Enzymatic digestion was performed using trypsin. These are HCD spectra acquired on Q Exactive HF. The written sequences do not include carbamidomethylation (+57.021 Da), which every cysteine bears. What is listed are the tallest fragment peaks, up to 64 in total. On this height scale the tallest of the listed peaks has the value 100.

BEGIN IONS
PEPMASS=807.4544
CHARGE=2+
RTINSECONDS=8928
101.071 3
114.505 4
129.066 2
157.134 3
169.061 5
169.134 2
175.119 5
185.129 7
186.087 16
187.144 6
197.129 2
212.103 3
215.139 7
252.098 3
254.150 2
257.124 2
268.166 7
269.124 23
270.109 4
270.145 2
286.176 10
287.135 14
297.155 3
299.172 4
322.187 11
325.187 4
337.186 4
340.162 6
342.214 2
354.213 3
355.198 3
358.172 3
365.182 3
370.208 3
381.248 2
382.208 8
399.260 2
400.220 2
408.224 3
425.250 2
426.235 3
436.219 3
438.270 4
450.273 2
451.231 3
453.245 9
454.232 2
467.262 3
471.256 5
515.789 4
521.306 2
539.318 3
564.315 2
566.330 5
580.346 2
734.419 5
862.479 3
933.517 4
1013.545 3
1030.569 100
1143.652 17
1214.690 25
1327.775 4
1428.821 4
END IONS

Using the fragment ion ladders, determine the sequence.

Given a precursor m/z of 807.4544 and a charge of 2+, the neutral mass equals 1612.894 Da.

The y ions, taken from the C-terminus, build up from water plus a proton (19.018):
y1 175.119: +156.101 = R
y2 322.187: +147.068 = F
y3 451.231: +129.044 = E
y4 564.315: +113.084 = L/I
y6 734.419: +170.104 = maybe A + V, or G + L/I; order not shown
y7 862.479: +128.060 = Q
y8 933.517: +71.038 = A
y9 1030.569: +97.052 = P
y10 1143.652: +113.083 = L/I
y11 1214.690: +71.038 = A
y12 1327.775: +113.085 = L/I
y13 1428.821: +101.046 = T
Gap between the last y ion and the whole peptide (MH+): 185.08 = maybe A + N, or G + Q; order not shown

The b-ion series, read from the N-terminus, with a start of 1.007 (one proton):
b2 186.087: +185.080 = maybe A + N, or G + Q; order not shown
b3 287.135: +101.048 = T
b4 400.220: +113.085 = L/I
b5 471.256: +71.036 = A

These singly charged ions give only part of the sequence: [185.080]TLALPAQ[170.104]LEFR. Mass does not tell L from I, so L stands for either.

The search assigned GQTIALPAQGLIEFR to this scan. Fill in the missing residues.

GQ accounts for the 185.080 gap (calc. 185.080).
GL accounts for the 170.104 gap (calc. 170.106).
Total: 1612.894 Da calculated, 1612.894 Da from the precursor.

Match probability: 99%
Peak identities: 101.071 (imm. Q) | 157.134 (int. IA-CO) | 169.061 (b2-NH3) | 175.119 (y1) | 185.129 (int. IA) | 186.087 (b2) | 187.144 (int. TI-CO) | 197.129 (int. TI-H2O) | 215.139 (int. TI) | 257.124 (int. AQG) | 268.166 (int. TIA-H2O) | 269.124 (b3-H2O) | 270.109 (b3-NH3) | 286.176 (int. TIA) | 287.135 (b3) | 297.155 (int. PAQ) | 299.172 (int. QGL) | 322.187 (y2) | 370.208 (int. AQGL) | 382.208 (b4-H2O) | 399.260 (int. TIAL) | 400.220 (b4) | 451.231 (y3) | 453.245 (b5-H2O) | 454.232 (b5-NH3) | 467.262 (y8²⁺) | 471.256 (b5) | 515.789 (y9²⁺) | 564.315 (y4) | 566.330 (b6-H2O) | 580.346 (int. PAQGLI) | 734.419 (y6) | 862.479 (y7) | 933.517 (y8) | 1013.545 (y9-NH3) | 1030.569 (y9) | 1143.652 (y10) | 1214.690 (y11) | 1327.775 (y12) | 1428.821 (y13)